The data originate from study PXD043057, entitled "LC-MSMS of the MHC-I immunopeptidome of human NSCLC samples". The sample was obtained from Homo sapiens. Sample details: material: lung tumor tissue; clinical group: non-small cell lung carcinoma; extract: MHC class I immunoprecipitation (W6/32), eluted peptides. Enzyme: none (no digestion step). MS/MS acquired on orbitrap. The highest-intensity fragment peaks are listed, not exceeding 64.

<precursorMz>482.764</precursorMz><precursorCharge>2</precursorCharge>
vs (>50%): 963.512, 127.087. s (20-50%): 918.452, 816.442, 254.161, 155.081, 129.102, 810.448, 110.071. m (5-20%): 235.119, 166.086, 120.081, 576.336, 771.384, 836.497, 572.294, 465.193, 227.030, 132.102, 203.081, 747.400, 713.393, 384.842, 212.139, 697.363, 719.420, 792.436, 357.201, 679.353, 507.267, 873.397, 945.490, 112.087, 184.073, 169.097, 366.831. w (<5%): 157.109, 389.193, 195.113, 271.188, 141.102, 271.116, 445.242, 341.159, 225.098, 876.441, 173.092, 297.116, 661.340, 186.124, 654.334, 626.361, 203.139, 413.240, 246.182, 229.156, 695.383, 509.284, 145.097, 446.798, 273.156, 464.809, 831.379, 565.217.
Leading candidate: GPPHSGKTAL (confidence 99%)
Mods: none | Chemical formula: C42H69N13O13 | Share of listed intensity explained: 28% | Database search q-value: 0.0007 | Protein match: Vesicle-fusing ATPase (NSF, P46459) | Species: Homo sapiens | Precursor neutral mass: 963.513 Da | Stretches of unproven order: G1-P2, S5-K7
What each peak is: immonium H = 110.071 | a2 = 127.087 | y1 = 132.102 | b2 = 155.081 | y2 = 203.139 | internal SGK = 273.156 | y7++ = 357.201 | b4 = 389.193 | internal PHSGK = 507.267 | y6 = 576.336 | b7 = 661.340 | y7-H2O = 695.383 | y7 = 713.393 | y8-H2O = 792.436 | y8 = 810.448